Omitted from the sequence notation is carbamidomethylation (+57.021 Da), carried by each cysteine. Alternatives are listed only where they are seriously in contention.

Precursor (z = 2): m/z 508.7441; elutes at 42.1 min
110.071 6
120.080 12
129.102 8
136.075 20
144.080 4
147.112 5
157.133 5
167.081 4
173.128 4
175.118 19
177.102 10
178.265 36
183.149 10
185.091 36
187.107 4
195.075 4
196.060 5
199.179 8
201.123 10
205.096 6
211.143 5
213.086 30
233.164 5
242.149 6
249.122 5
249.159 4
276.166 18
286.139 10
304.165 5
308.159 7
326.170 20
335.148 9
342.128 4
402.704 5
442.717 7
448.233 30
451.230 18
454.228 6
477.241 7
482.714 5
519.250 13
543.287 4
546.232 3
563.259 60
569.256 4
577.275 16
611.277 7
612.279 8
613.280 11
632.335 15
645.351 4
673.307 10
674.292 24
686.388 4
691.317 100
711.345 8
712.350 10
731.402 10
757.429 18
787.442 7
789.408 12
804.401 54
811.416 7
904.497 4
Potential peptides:
* DPLQDICR | 99%
Mods: only the fixed ones
Calculated mass: 1015.4757 Da
Share of listed intensity explained: 56%
Cleavages seen: 7 of 7
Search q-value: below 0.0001
Protein match: Glucose 1,6-bisphosphate synthase (PGM2L1, A0A2I3N9Q7)
Protein positions: 230-237
Observed mass: 1015.474 Da
Fragment assignments:
  175.12 y1
  335.15 y2
  448.23 y3
  563.26 y4
  691.32 y5
  804.40 y6
  402.70 y6 2+
  451.23 y7 2+
  213.09 b2
  326.17 b3
  454.23 b4
  569.26 b5
  546.23 y4-NH3
  673.31 y5-H2O
  674.29 y5-NH3
  442.72 y7-NH3 2+
  195.08 b2-H2O
  308.16 b3-H2O
  185.09 a2
  183.15 int. PL-CO
  211.14 int. PL
  242.15 int. LQ

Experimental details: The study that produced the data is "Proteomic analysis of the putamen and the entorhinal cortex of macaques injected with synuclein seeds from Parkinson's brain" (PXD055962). Baboons were injected in the striatum with small or large alpha-synuclein proteopathic seeds purified from Parkinson's disease brains to study prion-like spreading in primates. Proteomics of the putamen (local) and entorhinal cortex (distant) was performed to assess temporal and spatial responses to seed injection. Protein digestion was performed with trypsin. Fragmentation by HCD; spectra measured on Orbitrap Fusion Lumos.